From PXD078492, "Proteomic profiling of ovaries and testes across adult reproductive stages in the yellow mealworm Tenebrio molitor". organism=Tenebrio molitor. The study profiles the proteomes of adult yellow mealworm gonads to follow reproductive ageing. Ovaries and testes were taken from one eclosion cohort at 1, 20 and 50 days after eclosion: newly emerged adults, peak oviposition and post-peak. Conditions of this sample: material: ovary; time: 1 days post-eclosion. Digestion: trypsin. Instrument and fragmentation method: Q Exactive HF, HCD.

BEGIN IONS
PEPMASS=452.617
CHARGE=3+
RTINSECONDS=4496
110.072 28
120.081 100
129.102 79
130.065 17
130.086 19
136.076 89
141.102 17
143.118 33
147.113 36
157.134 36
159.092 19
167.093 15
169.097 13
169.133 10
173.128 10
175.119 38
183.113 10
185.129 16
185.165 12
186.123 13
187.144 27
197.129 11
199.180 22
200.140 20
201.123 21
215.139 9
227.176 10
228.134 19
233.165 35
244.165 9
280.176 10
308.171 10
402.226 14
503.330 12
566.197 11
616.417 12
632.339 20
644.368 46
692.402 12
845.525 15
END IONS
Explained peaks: 129.10 [y1-H2O], 130.09 [y1-NH3], 147.11 [y1], 157.13 [a2], 185.13 [b2], 503.33 [y4], 616.42 [y5], 845.53 [y7]
Peptide: ALINVTQIVTRK 90%
Intensity explained: 24%
Bond coverage: 5 of 11
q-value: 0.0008
Source protein: Death domain-containing protein (GEV33_011212, A0A8J6L931)
Residues: 110-121
Taxon: Tenebrio molitor
Measured neutral mass: 1354.829 Da
Residues whose order the peaks leave open: A1-L2, I3-V5, T6-Q7, V9-R11